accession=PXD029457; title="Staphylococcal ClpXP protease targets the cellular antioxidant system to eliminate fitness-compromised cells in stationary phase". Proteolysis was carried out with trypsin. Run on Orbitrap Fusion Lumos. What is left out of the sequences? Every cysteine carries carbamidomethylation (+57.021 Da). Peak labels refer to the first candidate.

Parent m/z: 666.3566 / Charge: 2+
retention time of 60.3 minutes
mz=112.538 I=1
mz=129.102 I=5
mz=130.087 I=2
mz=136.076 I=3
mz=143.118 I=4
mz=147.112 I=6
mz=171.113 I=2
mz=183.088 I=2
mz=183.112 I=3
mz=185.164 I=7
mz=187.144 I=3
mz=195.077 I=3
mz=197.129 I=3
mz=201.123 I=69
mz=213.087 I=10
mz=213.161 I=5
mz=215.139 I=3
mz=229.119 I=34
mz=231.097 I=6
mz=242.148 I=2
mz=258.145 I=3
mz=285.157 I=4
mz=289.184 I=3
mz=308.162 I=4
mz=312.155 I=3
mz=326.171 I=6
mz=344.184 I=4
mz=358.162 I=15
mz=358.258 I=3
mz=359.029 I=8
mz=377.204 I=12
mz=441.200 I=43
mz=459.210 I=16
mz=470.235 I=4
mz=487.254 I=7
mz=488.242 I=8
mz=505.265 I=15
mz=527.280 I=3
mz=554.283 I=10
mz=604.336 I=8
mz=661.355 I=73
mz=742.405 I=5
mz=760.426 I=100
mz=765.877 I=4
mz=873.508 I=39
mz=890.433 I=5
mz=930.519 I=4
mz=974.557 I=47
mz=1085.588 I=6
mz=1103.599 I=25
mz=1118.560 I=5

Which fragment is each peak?
y1 at 147.112, y3 at 377.204, y4 at 505.265, y5 at 604.336, y6 at 661.355, y7 at 760.426, y8 at 873.508, y9 at 974.557, y10 at 1103.599, b2 at 229.119, b3 at 358.162, b4 at 459.210, y1-H2O at 129.102, y1-NH3 at 130.087, y2-H2O at 258.145, y4-H2O at 487.254, y4-NH3 at 488.242, y7-H2O at 742.405, y10-H2O at 1085.588, b4-H2O at 441.200, b5-H2O at 554.283, a2 at 201.123, int IV-CO at 185.164, int TI-CO at 187.144, int TI-H2O at 197.129, int ET-H2O at 213.087, int IV at 213.161, int TI at 215.139, int ET at 231.097, int GVQ at 285.157, int LET-H2O at 326.171, int LET at 344.184

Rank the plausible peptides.
DLETIVGVQTEK (99%)

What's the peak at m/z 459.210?
It is b4 at m/z 459.210: the first 4 residues (DLET), charge 1+.

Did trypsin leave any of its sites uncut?
There are none.

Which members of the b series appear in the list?
b2, b3 and b4.

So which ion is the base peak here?
The ion y7 accounts for m/z 760.426: the last 7 residues (VGVQTEK), charge 1+.